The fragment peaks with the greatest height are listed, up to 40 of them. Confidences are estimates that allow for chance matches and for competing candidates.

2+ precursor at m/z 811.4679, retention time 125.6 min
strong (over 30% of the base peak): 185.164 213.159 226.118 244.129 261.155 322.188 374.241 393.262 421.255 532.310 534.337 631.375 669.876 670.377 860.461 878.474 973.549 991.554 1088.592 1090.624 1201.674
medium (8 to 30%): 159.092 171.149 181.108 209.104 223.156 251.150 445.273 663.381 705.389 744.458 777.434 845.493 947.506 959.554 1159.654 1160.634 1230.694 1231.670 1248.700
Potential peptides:
1. VLAHLENTIVSALNK [0.99]
Mods: none
Molecular formula: C72H124N20O22
Monoisotopic mass: 1620.9199 Da
Precursor error: +0.8 ppm
Bonds covered: 12 of 14
Protein's organism: Cupriavidus metallidurans
Peak identities: int AH-CO at 181.108, a2 at 185.164, int AH at 209.104, b2 at 213.159, int HL-CO at 223.156, y2-NH3 at 244.129, int HL at 251.150, y2 at 261.155, int LAH at 322.188, y3 at 374.241, a4 at 393.262, b4 at 421.255, y4 at 445.273, y5 at 532.310, b5 at 534.337, y6 at 631.375, b6 at 663.381, y12^2 at 669.876, y12^2 M+1 at 670.377, y13^2 at 705.389, y7 at 744.458, b7 at 777.434, b8-H2O at 860.461, b8 at 878.474, y9 at 959.554, b9-H2O at 973.549, b9 at 991.554, y10 at 1088.592, b10 at 1090.624, b11-H2O at 1159.654, b11-NH3 at 1160.634, y11 at 1201.674, b12-H2O at 1230.694, b12-NH3 at 1231.670, b12 at 1248.700

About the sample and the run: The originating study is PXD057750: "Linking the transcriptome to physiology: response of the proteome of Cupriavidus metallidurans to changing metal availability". Taxonomy: Cupriavidus metallidurans CH34. Sample conditions: medium: Tris-buffered mineral salt medium with sodium gluconate. For digestion, trypsin was used. Acquisition details: instrument Orbitrap Exploris 480, fragmentation HCD.